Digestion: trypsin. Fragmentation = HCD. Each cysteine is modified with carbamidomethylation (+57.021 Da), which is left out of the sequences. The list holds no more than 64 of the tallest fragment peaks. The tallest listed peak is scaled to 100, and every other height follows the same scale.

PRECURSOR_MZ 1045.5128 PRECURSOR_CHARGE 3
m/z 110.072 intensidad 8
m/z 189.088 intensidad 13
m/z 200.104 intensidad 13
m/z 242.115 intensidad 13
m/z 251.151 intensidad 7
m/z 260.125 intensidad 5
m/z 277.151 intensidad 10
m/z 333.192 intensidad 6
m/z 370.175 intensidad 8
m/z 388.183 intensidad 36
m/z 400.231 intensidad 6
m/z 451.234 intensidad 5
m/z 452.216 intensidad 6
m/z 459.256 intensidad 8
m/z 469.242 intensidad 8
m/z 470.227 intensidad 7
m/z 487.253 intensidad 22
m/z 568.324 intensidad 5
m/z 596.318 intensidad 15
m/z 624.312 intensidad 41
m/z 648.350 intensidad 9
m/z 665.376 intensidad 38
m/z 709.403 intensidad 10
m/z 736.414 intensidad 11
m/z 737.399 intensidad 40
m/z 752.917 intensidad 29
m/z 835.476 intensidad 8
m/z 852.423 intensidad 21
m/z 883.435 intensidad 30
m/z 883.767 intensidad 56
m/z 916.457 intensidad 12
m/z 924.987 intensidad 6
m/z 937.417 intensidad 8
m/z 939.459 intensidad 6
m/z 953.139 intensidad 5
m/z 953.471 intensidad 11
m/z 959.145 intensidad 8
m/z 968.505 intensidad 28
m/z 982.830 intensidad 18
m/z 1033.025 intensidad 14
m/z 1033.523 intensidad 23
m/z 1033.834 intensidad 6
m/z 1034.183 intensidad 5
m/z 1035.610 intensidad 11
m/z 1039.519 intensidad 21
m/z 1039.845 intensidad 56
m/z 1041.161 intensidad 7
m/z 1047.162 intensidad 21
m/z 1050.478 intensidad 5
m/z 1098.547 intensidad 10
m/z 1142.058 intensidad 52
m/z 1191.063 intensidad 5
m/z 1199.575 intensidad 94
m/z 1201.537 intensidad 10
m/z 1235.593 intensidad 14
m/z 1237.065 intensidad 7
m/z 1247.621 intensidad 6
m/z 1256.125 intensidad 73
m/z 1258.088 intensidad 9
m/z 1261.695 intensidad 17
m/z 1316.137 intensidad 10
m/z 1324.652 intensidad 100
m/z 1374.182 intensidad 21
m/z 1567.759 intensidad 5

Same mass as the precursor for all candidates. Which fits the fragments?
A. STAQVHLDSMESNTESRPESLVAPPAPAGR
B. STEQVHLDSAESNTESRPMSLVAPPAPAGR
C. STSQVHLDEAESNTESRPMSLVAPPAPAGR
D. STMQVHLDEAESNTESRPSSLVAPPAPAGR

Option A, STAQVHLDSMESNTESRPESLVAPPAPAGR. Matched b and y ion counts: 31 for A, 10 for B, 10 for C and 10 for D.

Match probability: 99%
Peaks accounted for:
imm H	110.072
b2	189.088
int. AQ	200.104
b3-H2O	242.115
int. HL	251.151
b3	260.125
y7^2	333.192
b4-H2O	370.175
b4	388.183
y4	400.231
a5	459.256
b5-H2O	469.242
b9^2	470.227
b5	487.253
y6	568.324
a6	596.318
b6	624.312
y7-NH3	648.350
y7	665.376
y14^2	709.403
y8	736.414
b7	737.399
y15^2	752.917
y9	835.476
b8	852.423
y18^2	924.987
b17^2	937.417
b9	939.459
y27^3	959.145
y19^2	968.505
y20^2	1033.025
y20^2 M+1	1033.523
y11	1035.610
parent-H2O^3	1039.519
parent-NH3^3	1039.845
b19^2	1050.478
y21^2	1098.547
y22^2	1142.058
b22-H2O^2	1191.063
y23^2	1199.575
b23^2	1235.593
y24^2	1256.125
y13	1261.695
y25-NH3^2	1316.137
y25^2	1324.652
y26^2	1374.182